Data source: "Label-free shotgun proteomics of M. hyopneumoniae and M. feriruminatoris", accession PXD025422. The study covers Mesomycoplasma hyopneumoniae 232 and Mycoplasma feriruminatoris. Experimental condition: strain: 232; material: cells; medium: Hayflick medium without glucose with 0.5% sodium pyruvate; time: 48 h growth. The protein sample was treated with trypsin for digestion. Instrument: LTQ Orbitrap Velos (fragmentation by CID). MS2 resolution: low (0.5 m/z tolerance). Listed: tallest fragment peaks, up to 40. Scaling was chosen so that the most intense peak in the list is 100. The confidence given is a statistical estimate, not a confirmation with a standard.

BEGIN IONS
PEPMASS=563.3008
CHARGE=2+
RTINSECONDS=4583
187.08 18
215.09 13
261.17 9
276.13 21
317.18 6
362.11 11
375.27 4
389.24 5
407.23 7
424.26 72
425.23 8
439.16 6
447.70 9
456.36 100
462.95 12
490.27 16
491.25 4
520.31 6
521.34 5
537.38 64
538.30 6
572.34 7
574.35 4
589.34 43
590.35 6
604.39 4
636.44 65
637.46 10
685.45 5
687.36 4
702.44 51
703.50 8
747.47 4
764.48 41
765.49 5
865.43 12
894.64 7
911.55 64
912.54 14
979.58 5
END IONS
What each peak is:
a2 187.08
b2 215.09
y2 261.17
b3 362.11
y3-NH3 407.23
y3 424.26
y3 isotope 425.23
y7^2 456.36
b4 490.27
b4 isotope 491.25
y4-NH3 520.31
y4 537.38
y4 isotope 538.30
b5-NH3 572.34
b5 589.34
b5 isotope 590.35
y5 636.44
y5 isotope 637.46
b6-NH3 685.45
b6 702.44
b6 isotope 703.50
y6-NH3 747.47
y6 764.48
y6 isotope 765.49
b7 865.43
y7-NH3 894.64
y7 911.55
y7 isotope 912.54
b8 979.58
Peptide call: DVFQVIYNK - 99%
Modified residues: none
Chemical formula: C53H80N12O15
Share of listed intensity explained: 89%
Cleavages seen: 7 of 8
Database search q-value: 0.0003
Source protein: Membrane insertase YidC/Oxa/ALB C-terminal domain-containing protein (mhp697, Q5ZZL1)
Taxon: Mesomycoplasma hyopneumoniae
Residues the ladder does not order: D1-V2